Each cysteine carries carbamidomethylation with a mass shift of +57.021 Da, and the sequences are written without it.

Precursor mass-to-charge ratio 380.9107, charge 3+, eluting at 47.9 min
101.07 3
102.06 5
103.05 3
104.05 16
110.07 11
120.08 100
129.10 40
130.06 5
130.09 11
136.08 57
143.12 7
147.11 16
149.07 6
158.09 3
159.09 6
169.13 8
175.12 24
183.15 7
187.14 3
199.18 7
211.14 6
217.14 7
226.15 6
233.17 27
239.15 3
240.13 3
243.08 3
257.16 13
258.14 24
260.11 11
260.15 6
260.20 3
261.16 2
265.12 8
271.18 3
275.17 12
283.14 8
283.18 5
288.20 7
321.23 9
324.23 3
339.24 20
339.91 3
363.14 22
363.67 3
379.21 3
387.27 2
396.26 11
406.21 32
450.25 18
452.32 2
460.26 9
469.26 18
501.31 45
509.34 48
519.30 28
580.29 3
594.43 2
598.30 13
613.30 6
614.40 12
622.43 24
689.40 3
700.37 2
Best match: KPIIGILMQK (confident)
Precursor error: +0.2 ppm; Intensity explained: 38%; Cleavages seen: 8 of 9; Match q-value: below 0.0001; Organism: Homo sapiens; Observed mass: 1139.710 Da; Residues the ladder does not order: K1-P2
Ion assignments: y1 (147.11); y2 (275.17); y3 (406.21); y4 (519.30); y4(2+) (260.15); y6 (689.40); b2 (226.15); b3 (339.24); b4 (452.32); b5 (509.34); b6 (622.43); y1-H2O (129.10); y1-NH3 (130.09); y2-H2O (257.16); y2-NH3 (258.14); b3-H2O (321.23); a6 (594.43); internal-PII (324.23); immonium Q (101.07); immonium M (104.05)

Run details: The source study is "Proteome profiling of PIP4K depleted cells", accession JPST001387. This one is from Homo sapiens. Conditions of this sample: strain: U2OS; material: cells. Peptides were generated by digestion with trypsin. The instrument was Q Exactive.